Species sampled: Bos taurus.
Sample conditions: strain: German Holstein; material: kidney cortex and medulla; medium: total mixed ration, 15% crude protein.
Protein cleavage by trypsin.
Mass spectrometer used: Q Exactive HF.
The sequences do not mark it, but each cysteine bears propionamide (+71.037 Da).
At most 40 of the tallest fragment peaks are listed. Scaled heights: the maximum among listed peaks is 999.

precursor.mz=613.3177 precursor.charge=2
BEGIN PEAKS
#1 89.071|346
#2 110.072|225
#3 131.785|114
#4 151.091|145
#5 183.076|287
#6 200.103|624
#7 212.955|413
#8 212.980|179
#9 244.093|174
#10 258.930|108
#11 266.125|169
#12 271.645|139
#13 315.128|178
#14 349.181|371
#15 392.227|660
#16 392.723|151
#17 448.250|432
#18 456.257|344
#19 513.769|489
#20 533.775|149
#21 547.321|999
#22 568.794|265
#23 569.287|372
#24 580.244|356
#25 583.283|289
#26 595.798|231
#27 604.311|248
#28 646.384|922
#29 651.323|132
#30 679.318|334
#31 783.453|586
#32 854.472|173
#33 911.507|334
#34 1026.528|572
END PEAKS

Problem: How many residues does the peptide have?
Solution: A total of 12 residues.

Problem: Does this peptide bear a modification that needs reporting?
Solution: Nope.

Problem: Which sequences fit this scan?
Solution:
1) AQDGAHVVVSSR (prob. 0.99)

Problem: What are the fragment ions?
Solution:
- 110.072: imm. H
- 183.076: b2-NH3
- 200.103: b2
- 244.093: internal-QD
- 266.125: internal-GAH
- 315.128: b3
- 349.181: y3
- 392.227: y7^2
- 448.250: y4
- 456.257: y9^2
- 513.769: y10^2
- 547.321: y5
- 568.794: y11-H2O^2
- 569.287: y11-NH3^2
- 580.244: b6
- 604.311: prec-H2O^2
- 646.384: y6
- 651.323: a7
- 679.318: b7
- 783.453: y7
- 854.472: y8
- 911.507: y9
- 1026.528: y10

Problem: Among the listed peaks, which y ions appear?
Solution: y3, y4, y5, y6, y7, y8, y9 and y10.

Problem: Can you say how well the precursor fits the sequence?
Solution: Theoretical m/z 613.3178; mass error -0.2 ppm.

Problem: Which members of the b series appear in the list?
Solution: b2, b3, b6 and b7.